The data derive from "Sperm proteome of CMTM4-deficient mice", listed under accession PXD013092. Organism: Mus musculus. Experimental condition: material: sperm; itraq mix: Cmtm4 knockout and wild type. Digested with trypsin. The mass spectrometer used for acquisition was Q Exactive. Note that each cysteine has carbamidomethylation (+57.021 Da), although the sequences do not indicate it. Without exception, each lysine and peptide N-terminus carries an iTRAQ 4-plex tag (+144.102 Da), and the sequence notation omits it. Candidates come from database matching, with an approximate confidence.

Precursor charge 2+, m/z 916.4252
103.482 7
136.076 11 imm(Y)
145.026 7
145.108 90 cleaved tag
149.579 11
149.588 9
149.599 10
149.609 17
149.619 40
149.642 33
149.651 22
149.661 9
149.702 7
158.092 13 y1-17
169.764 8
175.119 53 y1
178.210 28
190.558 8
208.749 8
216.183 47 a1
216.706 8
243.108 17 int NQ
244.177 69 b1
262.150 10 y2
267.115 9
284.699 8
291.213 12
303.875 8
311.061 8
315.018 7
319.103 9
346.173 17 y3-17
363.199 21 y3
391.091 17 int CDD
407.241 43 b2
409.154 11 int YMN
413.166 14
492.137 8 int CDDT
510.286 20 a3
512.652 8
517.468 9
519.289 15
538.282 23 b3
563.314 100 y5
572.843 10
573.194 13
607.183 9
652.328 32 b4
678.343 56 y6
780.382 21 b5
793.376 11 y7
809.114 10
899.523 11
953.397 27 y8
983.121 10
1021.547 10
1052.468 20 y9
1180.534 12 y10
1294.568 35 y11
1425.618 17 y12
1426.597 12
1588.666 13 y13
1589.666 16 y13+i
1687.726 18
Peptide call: VYMNQVCDDTVTSR 99%
Modifications: only the fixed ones
Chemical formula: C72[13C]3H122N21[15N]O27S2
Calculated monoisotopic mass: 1830.8362 Da
Error: -0.2 ppm
Protein: Armadillo repeat-containing X-linked protein 3 (Armcx3, Q8BHS6)
Taxon: Mus musculus
Observed mass: 1830.836 Da
Order taken from the database: T10-V11